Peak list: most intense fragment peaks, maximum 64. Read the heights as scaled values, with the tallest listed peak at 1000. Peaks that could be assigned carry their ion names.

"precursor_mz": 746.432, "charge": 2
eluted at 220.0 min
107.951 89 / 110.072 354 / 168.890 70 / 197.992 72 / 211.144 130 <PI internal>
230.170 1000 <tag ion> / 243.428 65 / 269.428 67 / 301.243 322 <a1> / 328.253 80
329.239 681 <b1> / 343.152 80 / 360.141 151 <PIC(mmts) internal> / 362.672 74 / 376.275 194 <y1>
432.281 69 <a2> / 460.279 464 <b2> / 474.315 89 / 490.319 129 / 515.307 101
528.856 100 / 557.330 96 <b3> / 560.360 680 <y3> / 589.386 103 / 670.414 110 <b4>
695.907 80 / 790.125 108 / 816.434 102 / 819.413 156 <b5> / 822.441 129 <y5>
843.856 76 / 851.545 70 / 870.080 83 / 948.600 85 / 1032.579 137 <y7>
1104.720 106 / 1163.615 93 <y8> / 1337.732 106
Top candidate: (tmt)-VMPIC(mmts)LPSK(tmt) (0.99)
Modifications: a TMT 6/10/11-plex tag on the N-terminus, methylthio (MMTS) blocking on C5 and a TMT 6/10/11-plex tag on K9
Elemental formula: C61[13C]8H120N12[15N]2O15S3
Monoisotopic mass: 1490.8429 Da
Intensity explained: 66%
Bonds covered: 7 of 8
Protein match: Haptoglobin (HP, P19007)
Protein positions: 203-211

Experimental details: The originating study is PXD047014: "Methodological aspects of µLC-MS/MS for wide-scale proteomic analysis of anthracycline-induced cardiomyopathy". The sample material stems from Oryctolagus cuniculus. The sample: strain: New Zealand White; material: left ventricular myocardium; tmt channels: daunorubicin-treated and saline control, 3 animals each. Digestion of the proteins employed trypsin. The fragmentation method was HCD, and the measurements were made on Q Exactive.